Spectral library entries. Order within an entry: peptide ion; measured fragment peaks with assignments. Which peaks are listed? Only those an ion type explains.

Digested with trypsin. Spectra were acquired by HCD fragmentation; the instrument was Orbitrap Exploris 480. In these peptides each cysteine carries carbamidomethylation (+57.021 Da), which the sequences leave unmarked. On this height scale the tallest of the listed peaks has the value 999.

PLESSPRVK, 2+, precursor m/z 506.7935
> 129.102 43 y1-H2O;
> 130.086 30 y1-NH3;
> 147.113 39 y1;
> 183.149 745 a2;
> 211.144 313 b2;
> 215.139 25 int LE-CO;
> 243.133 30 int LE;
> 340.186 89 b3;
> 384.206 13 b7(2+);
> 392.719 25 y7-H2O(2+);
> 401.724 21 y7(2+);
> 427.217 16 b4;
> 458.266 57 y8(2+);
> 482.307 16 y4-NH3;
> 497.786 27 parent-H2O(2+);
> 499.335 106 y4;
> 586.367 86 y5;
> 655.390 14 y6-H2O;
> 656.376 13 y6-NH3;
> 673.399 450 y6;
> 767.406 20 b7;
> 784.431 93 y7-H2O;
> 785.420 65 y7-NH3;
> 802.442 999 y7;
> 897.513 17 y8-H2O;
> 898.498 26 y8-NH3;
> 915.525 521 y8
Estimated probability: 0.99

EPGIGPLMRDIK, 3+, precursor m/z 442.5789
> 127.087 182 int PG-CO;
> 129.102 276 y1-H2O;
> 130.086 189 y1-NH3;
> 143.118 999 int GI-CO;
> 147.113 457 y1;
> 155.081 159 int PG;
> 171.113 81 int GI;
> 199.108 37 a2;
> 209.092 494 b2-H2O;
> 228.134 53 int GIG;
> 242.186 68 y2-H2O;
> 260.197 556 y2;
> 268.165 40 int PGI;
> 379.197 30 b4-H2O;
> 427.747 28 y7-H2O(2+);
> 436.753 193 y7(2+);
> 465.265 546 y8(2+);
> 516.258 34 int LMRD;
> 531.326 46 y4;
> 550.319 102 y10(2+);
> 613.313 111 int PLMRD;
> 662.366 146 y5;
> 775.446 169 y6;
> 872.499 40 y7;
> 929.522 191 y8
Estimated probability: 0.99

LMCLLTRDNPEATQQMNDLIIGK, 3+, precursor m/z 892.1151
> 129.102 313 y1-H2O;
> 130.086 126 y1-NH3;
> 133.043 315 immonium C(cam);
> 147.113 258 y1;
> 204.134 999 y2;
> 217.137 615 a2;
> 245.132 230 b2;
> 298.141 138 int PEA;
> 317.218 695 y3;
> 405.162 468 b3;
> 430.303 225 y4;
> 518.247 116 b4;
> 543.385 178 y5;
> 559.282 113 b9(2+);
> 772.458 352 y7;
> 903.498 427 y8;
> 1003.505 126 b8;
> 1014.527 115 y9-NH3;
> 1031.556 241 y9;
> 1117.551 618 b9;
> 1142.591 163 y10-NH3;
> 1159.617 113 y10;
> 1215.607 127 y21(2+);
> 1260.669 174 y11;
> 1331.702 123 y12;
> 1343.645 245 b11;
> 1414.681 228 b12;
> 1515.735 139 b13
Estimated probability: 0.99